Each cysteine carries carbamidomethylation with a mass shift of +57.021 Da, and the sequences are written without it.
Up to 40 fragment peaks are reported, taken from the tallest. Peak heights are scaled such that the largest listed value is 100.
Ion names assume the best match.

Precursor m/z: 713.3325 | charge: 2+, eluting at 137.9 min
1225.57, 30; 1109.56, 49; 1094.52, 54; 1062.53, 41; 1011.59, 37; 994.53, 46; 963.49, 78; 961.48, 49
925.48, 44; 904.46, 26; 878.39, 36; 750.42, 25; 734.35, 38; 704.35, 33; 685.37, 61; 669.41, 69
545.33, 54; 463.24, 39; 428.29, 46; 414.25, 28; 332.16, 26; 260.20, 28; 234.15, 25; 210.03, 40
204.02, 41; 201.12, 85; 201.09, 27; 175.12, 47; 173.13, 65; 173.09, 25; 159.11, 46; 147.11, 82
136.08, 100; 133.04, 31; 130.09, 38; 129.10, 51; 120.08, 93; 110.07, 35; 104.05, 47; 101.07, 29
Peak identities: 175.12 y1+ +R, 734.35 y6+, 904.46 y8+ +GL, 961.48 y9+ +G, 1062.53 y10+ +T, 201.09 b2+ +EA, 173.09 a2+, 104.05 imm. M, 136.08 imm. Y
Sequence: EAYTGGLELMEGR
Reliability: 90%
Modifications: none
Calculated monoisotopic mass: 1424.6606 Da
Explained intensity: 22%
From protein: ATP-dependent 6-phosphofructokinase, muscle type (PFKM, P08237)
Residues: 500-512
Organism: Homo sapiens
Cleavage: one end was not made by the enzyme

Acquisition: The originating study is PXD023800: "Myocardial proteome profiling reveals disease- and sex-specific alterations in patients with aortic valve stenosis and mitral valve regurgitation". The sample comes from Homo sapiens. Experimental condition: run type: pooled QC; method: Q Exactive HF-X, label-free data-dependent acquisition, unfractionated. Protease used: trypsin. The technique used to fragment the peptides was HCD.